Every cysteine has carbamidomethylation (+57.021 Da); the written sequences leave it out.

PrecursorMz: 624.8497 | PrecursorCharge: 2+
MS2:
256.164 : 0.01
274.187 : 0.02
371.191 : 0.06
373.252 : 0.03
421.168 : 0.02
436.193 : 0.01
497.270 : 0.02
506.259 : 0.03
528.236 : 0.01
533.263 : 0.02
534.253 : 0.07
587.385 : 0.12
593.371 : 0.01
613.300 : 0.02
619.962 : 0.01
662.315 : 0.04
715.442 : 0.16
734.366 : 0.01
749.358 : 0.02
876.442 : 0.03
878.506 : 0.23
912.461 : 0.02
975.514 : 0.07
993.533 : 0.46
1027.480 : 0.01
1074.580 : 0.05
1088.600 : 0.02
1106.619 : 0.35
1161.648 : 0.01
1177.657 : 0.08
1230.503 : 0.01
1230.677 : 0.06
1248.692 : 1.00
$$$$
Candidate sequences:
1. AAIDYQK(hib)VVR	90%
Chemical formula: C56H93N15O17
Calculated mass: 1247.6874 Da
Precursor error: -2.0 ppm
Bond coverage: 9 of 9
Species: Mus musculus
Observed mass: 1247.685 Da
Order taken from the database: none
Fragment matches: 256.164 b3+, 274.187 y2+, 371.191 b4+, 373.252 y3+, 497.270 y7++, 506.259 a5+, 534.253 b5+, 587.385 y4+, 662.315 b6+, 715.442 y5+, 876.442 b7+, 878.506 y6+, 975.514 b8+, 993.533 y7+, 1074.580 b9+, 1088.600 y8-H2O+, 1106.619 y8+, 1177.657 y9+, 1248.692 p+

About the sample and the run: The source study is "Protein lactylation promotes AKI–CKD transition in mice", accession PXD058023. The analysed material came from Mus musculus. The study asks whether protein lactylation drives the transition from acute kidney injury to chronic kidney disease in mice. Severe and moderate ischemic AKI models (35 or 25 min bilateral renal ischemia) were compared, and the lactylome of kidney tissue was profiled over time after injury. Sample conditions: material: kidney. Cleaved with trypsin. Note that the instrument was timsTOF Pro. Processing: isotope clusters collapsed and converted to charge 1; other peaks left as measured.